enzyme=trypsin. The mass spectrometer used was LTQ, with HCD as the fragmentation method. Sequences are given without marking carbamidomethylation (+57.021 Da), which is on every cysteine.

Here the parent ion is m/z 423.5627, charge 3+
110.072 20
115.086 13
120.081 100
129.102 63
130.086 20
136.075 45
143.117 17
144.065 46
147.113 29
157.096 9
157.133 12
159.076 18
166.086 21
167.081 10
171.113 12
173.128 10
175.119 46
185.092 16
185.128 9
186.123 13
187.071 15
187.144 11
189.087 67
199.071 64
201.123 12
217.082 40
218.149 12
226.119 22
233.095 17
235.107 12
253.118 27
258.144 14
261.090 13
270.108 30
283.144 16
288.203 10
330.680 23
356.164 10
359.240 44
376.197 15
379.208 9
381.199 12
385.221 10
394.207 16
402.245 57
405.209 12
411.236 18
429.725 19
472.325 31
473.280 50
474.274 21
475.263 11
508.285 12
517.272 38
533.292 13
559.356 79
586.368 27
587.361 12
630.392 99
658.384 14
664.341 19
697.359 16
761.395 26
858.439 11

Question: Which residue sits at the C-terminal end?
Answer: It is arginine (R).

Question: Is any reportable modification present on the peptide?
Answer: None.

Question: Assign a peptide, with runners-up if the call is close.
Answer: GKPQPPFDQVR
Est. probability: 99%
Competing matches: nothing close

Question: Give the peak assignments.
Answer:
ion	m/z
imm(F)	120.081
y3	402.245
y1	175.119
y4	517.272
y6	761.395
y7++	429.725
y5	664.341
b4	411.236
b4-NH3	394.207
b2	186.123
b5	508.285
y6++	381.199
y7	858.439
y3-NH3	385.221

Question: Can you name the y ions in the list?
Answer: y1, y3, y4, y5, y6 and y7.

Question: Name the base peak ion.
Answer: The signal at m/z 120.081 corresponds to imm(F), namely the immonium ion of phenylalanine.

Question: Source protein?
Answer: Importin subunit alpha-2 (IMPA2, F4JL11), residues 236 to 246 (shared; other genes: 3).

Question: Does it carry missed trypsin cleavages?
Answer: The peptide contains none.